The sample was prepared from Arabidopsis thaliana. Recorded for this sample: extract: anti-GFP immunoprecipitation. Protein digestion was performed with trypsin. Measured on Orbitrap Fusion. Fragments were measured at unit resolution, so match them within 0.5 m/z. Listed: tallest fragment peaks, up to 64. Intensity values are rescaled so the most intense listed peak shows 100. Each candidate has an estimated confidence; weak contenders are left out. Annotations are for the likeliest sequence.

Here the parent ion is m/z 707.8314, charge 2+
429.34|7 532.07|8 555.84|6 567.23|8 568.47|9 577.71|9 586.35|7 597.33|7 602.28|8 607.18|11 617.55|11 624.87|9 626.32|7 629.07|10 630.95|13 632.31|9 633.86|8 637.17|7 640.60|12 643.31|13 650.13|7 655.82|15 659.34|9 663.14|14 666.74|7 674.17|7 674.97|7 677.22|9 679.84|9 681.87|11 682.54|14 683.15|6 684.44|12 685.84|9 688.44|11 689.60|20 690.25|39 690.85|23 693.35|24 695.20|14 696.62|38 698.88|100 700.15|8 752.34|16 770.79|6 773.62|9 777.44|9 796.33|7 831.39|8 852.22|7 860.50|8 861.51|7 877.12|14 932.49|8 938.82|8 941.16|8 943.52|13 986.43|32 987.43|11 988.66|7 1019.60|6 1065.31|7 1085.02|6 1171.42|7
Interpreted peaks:
y6: 752.34
y8 +SF: 986.43
b4: 429.34
b6 +SF: 663.14
b7 +N: 777.44
precursor-H2O++: 698.88
y8 isotope: 987.43
Possible sequences:
#1 SDILSFNQM[+15.9949]SEK (fairly high, 85%)
Modified residues: oxidation on M9
Chemical formula: C59H95N15O23S
Precursor error: +2.6 ppm
Explained intensity: 24%
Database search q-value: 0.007
Neutral mass: 1413.648 Da
Stretches of unproven order: S1-L4, S5-F6, Q8-K12